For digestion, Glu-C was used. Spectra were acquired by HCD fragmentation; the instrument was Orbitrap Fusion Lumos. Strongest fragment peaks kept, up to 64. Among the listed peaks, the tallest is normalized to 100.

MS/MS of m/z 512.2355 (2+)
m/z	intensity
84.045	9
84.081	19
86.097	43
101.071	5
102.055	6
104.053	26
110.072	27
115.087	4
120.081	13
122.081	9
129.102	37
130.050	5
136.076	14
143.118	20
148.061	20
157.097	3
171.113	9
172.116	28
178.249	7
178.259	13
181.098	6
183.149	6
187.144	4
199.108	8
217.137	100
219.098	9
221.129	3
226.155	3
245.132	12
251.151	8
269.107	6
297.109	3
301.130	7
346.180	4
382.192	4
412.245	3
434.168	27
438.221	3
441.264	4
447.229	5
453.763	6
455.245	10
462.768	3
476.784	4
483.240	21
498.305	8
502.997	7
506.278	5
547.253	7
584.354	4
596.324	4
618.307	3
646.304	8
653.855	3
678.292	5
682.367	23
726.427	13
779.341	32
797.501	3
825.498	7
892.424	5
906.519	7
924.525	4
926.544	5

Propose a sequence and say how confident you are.
MITMLHYD
Assignment confidence: firm, 99%
Not ruled out: none

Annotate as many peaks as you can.
86.10: immonium L/I
104.05: immonium M
110.07: immonium H
136.08: immonium Y
217.14: a2
245.13: b2
251.15: int(LH)
297.11: y2
301.13: int(HY)
346.18: b3
382.19: int(MLH)
434.17: y3
483.24: int(TMLH)
547.25: y4
678.29: y5
779.34: y6
892.42: y7

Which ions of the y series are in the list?
y2, y3, y4, y5, y6 and y7.

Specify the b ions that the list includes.
b2 and b3.